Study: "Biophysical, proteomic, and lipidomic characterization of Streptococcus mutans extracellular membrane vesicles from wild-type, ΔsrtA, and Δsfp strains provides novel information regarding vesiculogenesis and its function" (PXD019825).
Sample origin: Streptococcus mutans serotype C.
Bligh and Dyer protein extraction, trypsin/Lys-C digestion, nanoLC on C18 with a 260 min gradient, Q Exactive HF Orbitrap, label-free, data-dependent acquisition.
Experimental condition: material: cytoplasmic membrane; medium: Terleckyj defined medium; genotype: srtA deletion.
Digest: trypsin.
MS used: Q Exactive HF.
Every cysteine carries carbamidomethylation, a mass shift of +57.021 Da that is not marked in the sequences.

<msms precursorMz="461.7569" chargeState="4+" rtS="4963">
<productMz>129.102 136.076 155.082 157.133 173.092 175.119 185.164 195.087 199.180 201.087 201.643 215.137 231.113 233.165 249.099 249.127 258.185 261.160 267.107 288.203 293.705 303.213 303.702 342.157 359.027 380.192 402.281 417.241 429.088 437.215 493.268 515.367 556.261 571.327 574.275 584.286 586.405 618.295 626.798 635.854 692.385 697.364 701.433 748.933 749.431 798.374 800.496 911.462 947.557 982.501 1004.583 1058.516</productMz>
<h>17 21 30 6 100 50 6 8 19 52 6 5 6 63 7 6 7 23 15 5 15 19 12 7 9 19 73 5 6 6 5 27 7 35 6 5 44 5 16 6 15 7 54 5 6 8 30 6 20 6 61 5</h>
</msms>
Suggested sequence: AEFLLEHGFVDAIVKR
Conf.: confident
Modifications: none
Monoisotopic mass: 1842.9992 Da
Precursor mass error: -0.4 ppm
Explained intensity: 77%
Bonds covered: 14 of 15
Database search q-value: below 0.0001
Organism: Streptococcus mutans
Neutral mass: 1842.998 Da
Residues whose order the peaks leave open: A1-E2
Matched peaks: 173.092 [a2]; 402.281 [y3]; 233.165 [FL-CO internal]; 1004.583 [y9]; 701.433 [y6]; 201.087 [b2]; 175.119 [y1]; 586.405 [y5]; 571.327 [y10++]; 800.496 [y7]; 515.367 [y4]; 261.160 [FL internal]; 947.557 [y8]; 303.213 [y2]; 380.192 [LEH internal]; 267.107 [EH internal]; 692.385 [y12++]; 293.705 [y5++]; 195.087 [HG internal]; 258.185 [y4++]; 249.099 [EH-H2O internal]; 342.157 [HGF internal]; 749.431 [y13++ isotope]; 201.643 [y3++]; 635.854 [y11++]; 437.215 [LEHG internal]; 748.933 [y13++]